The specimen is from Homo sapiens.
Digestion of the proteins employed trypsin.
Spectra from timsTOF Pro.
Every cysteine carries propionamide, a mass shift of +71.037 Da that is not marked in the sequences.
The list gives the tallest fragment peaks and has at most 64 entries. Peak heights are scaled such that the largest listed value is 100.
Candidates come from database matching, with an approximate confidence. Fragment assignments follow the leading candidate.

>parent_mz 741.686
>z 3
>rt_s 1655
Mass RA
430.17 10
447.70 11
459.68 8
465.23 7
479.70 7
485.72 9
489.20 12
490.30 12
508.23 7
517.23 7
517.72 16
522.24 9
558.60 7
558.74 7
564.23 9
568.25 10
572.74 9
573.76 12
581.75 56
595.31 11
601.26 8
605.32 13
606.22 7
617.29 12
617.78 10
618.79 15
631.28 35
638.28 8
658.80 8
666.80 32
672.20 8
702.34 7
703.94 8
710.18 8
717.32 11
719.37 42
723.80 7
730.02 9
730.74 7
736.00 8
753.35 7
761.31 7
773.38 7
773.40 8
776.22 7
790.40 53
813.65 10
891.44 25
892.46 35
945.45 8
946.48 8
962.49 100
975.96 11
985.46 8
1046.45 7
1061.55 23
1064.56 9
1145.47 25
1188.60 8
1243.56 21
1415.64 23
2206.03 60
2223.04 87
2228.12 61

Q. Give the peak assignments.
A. 490.30 (y4), 605.32 (y5), 719.37 (y6), 790.40 (y7), 891.44 (y8), 962.49 (y9), 1061.55 (y10), 595.31 (y11^2), 508.23 (b4), 517.72 (b8^2), 581.75 (b9^2), 631.28 (b10^2), 666.80 (b11^2), 717.32 (b12^2), 702.34 (y6-NH3), 773.38 (y7-NH3), 945.45 (y9-NH3), 1145.47 (b9-NH3), 572.74 (b9-H2O^2), 1243.56 (b10-H2O), 1415.64 (b12-H2O), 736.00 (precursor-NH3^3), 2223.04 (precursor), 761.31 (internal PHHNCT)

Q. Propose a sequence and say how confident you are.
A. WSPHHNCTQVATANDTTLR
P(correct): 99%

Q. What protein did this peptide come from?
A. EARP and GARP complex-interacting protein 1 (EIPR1, Q53HC9), residues 192 to 210.